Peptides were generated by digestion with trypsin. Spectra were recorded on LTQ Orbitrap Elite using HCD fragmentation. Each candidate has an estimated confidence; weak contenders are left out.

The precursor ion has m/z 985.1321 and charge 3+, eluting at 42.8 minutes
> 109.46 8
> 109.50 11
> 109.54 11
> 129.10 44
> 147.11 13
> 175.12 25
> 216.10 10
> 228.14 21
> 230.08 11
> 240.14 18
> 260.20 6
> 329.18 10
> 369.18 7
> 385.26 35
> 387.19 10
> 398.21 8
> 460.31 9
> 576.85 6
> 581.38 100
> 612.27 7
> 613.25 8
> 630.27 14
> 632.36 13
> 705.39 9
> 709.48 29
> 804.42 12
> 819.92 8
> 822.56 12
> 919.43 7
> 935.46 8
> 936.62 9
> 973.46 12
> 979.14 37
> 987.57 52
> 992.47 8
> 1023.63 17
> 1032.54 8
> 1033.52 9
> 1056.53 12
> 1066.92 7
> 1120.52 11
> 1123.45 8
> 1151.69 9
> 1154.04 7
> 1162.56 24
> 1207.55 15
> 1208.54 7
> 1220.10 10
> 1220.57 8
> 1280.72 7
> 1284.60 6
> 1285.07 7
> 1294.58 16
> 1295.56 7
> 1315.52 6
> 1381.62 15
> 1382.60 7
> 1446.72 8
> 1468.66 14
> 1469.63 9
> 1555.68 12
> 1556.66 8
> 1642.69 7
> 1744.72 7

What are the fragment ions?
175.12,y1
385.26,y3
581.38,y5
709.48,y6
822.56,y7
936.62,y8
1023.63,y9
1151.69,y10
1280.72,y11
705.39,y12(2+)
819.92,y14(2+)
992.47,y17(2+)
1056.53,y18(2+)
1162.56,y20(2+)
387.19,b3
630.27,b5
1315.52,b11
1285.07,b22(2+)
632.36,y11-NH3(2+)
1154.04,y20-NH3(2+)
240.14,b2-H2O
369.18,b3-H2O
612.27,b5-H2O
613.25,b5-NH3
1381.62,b24-NH3(2+)
979.14,p-H2O(3+)
216.10,int(QS)
228.14,int(NL)
230.08,int(DN)

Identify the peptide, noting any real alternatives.
EKEENPDKDDDNDEEQSNLKPVPLR
Chance of being right: 0.99

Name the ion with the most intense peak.
m/z 581.38 is y5: the last 5 residues (PVPLR), charge 1+.